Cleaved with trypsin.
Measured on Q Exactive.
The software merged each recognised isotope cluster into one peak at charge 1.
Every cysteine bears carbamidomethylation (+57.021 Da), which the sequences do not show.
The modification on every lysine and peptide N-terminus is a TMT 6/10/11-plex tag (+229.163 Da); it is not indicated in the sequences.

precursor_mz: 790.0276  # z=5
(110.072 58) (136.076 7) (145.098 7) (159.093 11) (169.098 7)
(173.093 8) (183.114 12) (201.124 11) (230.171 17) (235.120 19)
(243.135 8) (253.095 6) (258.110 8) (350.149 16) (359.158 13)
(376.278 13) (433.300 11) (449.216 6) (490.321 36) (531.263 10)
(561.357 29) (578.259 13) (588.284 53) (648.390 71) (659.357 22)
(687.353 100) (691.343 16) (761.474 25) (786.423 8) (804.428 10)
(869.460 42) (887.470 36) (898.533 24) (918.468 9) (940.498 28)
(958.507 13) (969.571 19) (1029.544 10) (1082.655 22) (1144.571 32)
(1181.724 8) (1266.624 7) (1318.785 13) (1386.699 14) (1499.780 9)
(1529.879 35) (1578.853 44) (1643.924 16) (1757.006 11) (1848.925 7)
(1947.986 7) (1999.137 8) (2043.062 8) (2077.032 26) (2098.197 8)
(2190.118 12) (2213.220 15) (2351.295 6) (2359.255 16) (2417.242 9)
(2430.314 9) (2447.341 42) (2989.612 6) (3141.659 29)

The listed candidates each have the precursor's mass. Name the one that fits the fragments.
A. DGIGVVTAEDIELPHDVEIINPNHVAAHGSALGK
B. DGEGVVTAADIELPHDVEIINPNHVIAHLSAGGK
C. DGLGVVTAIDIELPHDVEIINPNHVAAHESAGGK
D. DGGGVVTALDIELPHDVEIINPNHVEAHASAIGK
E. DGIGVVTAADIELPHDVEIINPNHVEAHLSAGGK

B = DGEGVVTAADIELPHDVEIINPNHVIAHLSAGGK. Matches (b and y ions) = 5 for A, 33 for B, 5 for C, 2 for D and 8 for E.

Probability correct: 99%
Fragment annotation:
376.278,y1 +K
433.300,y2 +G
490.321,y3 +G
561.357,y4 +A
648.390,y5 +S
761.474,y6 +L
898.533,y7 +H
969.571,y8 +A
1082.655,y9 +I
1181.724,y10 +V
1318.785,y11 +H
1529.879,y13 +PN
1643.924,y14 +N
1757.006,y15 +I
1999.137,y17 +EI
2098.197,y18 +V
2213.220,y19 +D
2447.341,y21 +PH
531.263,b3 +DGE
588.284,b4 +G
687.353,b5 +V
786.423,b6 +V
887.470,b7 +T
958.507,b8 +A
1029.544,b9 +A
1144.571,b10 +D
1386.699,b12 +IE
1499.780,b13 +L
1848.925,b16 +PHD
1947.986,b17 +V
2077.032,b18 +E
2190.118,b19 +I
2417.242,b21 +IN
2430.314,y21-NH3
869.460,b7-H2O
940.498,b8-H2O
659.357,a5
145.098,int TA-CO
173.093,int TA
183.114,int VT-H2O
201.124,int VT
235.120,int PH
243.135,int IE
253.095,int HD
258.110,int AAD
350.149,int PHD
359.158,int TAAD
449.216,int PHDV
578.259,int PHDVE
691.343,int PHDVEI
110.072,H immonium
230.171,whole tag